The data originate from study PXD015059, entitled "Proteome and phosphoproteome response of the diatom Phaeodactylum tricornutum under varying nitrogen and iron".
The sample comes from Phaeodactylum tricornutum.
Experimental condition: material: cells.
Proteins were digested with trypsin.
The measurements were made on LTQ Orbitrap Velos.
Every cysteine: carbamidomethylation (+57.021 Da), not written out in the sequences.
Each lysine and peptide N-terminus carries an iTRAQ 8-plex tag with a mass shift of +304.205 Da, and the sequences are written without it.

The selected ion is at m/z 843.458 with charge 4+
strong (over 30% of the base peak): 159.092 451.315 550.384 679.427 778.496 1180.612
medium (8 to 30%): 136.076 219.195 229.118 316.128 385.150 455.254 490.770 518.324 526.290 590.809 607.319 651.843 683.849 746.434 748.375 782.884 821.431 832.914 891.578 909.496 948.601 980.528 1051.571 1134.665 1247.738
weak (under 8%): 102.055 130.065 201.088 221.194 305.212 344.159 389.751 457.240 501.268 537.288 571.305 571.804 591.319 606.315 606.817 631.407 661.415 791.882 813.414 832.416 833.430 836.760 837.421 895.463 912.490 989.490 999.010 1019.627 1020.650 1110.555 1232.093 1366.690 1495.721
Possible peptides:
  NVIDYAAEWESVVNTQIDAGLVEVK	near certain, 99%
PTMs: only the fixed ones
Matched intensity: 68%
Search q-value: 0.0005
Protein match: Uncharacterized protein (PTTT1_LOCUS4007, A0A8J9RYR7)
Position in protein: 48-72
Protein's organism: Phaeodactylum tricornutum
Fragment matches:
imm. E 102.055
imm. Y 136.076
imm. W 159.092
internal AE 201.088
internal ID 229.118
intact tag 305.212
internal EW 316.128
y4^2 389.751
y1 451.315
internal NTQI 457.240
b2 518.324
y2 550.384
b3 631.407
y3-H2O 661.415
y3 679.427
b4 746.434
y4 778.496
y5 891.578
b5 909.496
y6 948.601
b6 980.528
y7 1019.627
b7 1051.571
y8 1134.665
b8 1180.612
y9 1247.738
b9 1366.690
b10 1495.721